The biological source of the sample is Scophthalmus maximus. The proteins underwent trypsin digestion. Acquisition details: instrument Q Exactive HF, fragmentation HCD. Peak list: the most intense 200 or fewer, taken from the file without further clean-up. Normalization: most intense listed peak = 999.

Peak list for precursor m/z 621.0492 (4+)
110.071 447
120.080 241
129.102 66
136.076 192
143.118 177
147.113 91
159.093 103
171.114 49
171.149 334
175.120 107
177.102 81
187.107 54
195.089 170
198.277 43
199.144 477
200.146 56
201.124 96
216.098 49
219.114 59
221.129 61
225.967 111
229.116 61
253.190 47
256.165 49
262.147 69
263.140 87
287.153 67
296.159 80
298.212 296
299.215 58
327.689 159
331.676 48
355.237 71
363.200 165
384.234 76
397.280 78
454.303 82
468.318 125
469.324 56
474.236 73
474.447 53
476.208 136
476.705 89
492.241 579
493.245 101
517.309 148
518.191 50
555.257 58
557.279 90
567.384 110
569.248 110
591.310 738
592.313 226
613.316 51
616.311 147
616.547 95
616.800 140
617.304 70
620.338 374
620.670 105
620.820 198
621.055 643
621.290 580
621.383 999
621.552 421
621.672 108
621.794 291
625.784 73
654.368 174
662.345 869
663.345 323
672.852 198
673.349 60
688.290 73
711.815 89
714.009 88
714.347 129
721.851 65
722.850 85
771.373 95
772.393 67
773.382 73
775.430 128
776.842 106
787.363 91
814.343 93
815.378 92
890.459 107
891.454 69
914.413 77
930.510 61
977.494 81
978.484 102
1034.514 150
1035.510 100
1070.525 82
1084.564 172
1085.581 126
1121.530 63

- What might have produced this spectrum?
  HGFGGVSGDHWLGN(deam)EYLHQLTR
Confidence: 95%

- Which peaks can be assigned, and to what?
  110.071 imm(H)
120.080 imm(F)
672.852 y11^2
136.076 imm(Y)
654.368 y5
195.089 b2
327.689 y5^2
517.309 y4
616.311 y10^2
616.800 parent-NH3^4
476.208 b10^2
714.347 y19^3+i
569.248 b11^2
175.120 y1
159.093 imm(W)
616.547 parent-H2O^4
814.343 b9
476.705 b10^2+i
711.815 b14^2
714.009 y19^3
1070.525 y19^2
914.413 b17^2
384.234 y6^2
625.784 b12^2
930.510 y7
673.349 y11^2+i
555.257 b6

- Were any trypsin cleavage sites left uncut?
  No missed cleavages.

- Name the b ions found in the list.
  b2, b6, b9, b10, b11, b12, b14 and b17.